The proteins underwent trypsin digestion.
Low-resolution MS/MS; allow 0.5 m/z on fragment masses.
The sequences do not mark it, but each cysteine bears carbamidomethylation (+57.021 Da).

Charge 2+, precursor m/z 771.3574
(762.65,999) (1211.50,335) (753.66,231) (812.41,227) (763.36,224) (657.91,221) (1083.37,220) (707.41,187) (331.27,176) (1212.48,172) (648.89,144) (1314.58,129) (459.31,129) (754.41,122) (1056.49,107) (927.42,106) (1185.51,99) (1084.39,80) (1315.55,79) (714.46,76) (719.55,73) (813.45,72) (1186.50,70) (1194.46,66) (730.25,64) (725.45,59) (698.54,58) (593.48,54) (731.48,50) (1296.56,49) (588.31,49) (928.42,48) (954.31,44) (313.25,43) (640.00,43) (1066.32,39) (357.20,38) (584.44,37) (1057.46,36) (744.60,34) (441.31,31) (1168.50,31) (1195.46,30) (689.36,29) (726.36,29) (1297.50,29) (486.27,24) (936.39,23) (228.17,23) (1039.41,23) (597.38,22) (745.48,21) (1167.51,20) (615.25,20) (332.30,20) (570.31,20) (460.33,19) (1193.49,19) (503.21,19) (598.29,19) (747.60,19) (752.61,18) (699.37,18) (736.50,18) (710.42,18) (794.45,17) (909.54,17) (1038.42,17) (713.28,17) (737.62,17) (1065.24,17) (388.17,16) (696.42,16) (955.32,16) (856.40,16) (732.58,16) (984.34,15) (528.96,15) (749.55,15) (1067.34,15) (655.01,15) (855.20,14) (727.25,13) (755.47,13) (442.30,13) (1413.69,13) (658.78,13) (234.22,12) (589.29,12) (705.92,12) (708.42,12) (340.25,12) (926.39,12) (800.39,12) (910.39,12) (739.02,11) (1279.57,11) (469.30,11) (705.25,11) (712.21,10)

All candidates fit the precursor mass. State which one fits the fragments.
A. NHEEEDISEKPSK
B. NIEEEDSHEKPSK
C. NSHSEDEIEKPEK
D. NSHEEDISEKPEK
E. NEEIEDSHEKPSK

Option B. Matched b and y ions per candidate: 11 for A, 24 for B, 2 for C, 4 for D and 18 for E.

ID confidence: very strong, 99%
Fragment ions:
331.27 y3
459.31 y4
588.31 y5
725.45 y6
812.41 y7
927.42 y8
1056.49 y9
1185.51 y10
593.48 y10++
1314.58 y11
657.91 y11++
714.46 y12++
228.17 b2
357.20 b3
486.27 b4
615.25 b5
730.25 b6
954.31 b8
1083.37 b9
1211.50 b10
313.25 y3-H2O
441.31 y4-H2O
707.41 y6-H2O
1039.41 y9-NH3
1167.51 y10-H2O
1168.50 y10-NH3
1296.56 y11-H2O
648.89 y11-H2O++
936.39 b8-H2O
1066.32 b9-NH3
1194.46 b10-NH3
762.65 precursor-H2O++
460.33 y4 iso1
589.29 y5 iso1
726.36 y6 iso1
813.45 y7 iso1
928.42 y8 iso1
955.32 b8 iso1
1057.46 y9 iso1
1067.34 b9-NH3 iso1
1084.39 b9 iso1
1186.50 y10 iso1
1195.46 b10-NH3 iso1
1212.48 b10 iso1
1315.55 y11 iso1